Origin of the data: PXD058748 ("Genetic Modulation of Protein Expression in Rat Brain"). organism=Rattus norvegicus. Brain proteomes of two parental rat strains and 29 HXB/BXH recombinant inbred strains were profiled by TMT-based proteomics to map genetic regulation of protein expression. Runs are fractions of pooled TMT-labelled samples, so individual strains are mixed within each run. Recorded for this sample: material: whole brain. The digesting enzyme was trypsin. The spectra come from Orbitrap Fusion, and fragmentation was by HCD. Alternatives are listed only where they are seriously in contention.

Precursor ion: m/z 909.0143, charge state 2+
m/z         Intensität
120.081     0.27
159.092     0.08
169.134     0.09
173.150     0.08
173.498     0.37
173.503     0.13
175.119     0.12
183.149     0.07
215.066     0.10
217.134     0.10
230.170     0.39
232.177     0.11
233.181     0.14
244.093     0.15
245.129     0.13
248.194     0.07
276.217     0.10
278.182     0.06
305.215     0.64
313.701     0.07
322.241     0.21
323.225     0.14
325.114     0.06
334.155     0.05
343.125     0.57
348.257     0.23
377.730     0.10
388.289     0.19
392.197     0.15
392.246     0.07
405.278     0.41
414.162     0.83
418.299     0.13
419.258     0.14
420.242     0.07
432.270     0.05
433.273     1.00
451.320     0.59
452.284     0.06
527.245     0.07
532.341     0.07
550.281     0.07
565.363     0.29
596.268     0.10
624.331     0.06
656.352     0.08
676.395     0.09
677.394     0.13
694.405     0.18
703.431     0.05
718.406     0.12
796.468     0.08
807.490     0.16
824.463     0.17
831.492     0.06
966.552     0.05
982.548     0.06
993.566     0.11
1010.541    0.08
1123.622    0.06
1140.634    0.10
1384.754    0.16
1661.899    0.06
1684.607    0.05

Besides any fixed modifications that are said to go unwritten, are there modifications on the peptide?
The answer is yes: a TMTpro tag on the N-terminus and a TMTpro tag on K9.

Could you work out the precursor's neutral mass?
The value is 1816.014 Da, the product of (m/z − 1.00728) and 2.

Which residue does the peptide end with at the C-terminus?
K = lysine.

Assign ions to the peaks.
y1 at 451.320 | y2 at 565.363 | y3 at 694.405 | y4 at 807.490 | y5 at 993.566 | y6 at 1140.634 | y8 at 1384.754 | b1 at 433.273 | b3 at 677.394 | b4 at 824.463 | b5 at 1010.541 | b6 at 1123.622 | y3-H2O at 676.395 | a1 at 405.278 | a4 at 796.468 | a5 at 982.548 | internal PFF at 392.197 | F immonium at 120.081 | W immonium at 159.092 | cleaved tag at 305.215

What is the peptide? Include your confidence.
[TMTpro]-QPFFWLENK[TMTpro]
Confidence: near certain, 99%
Close rivals: none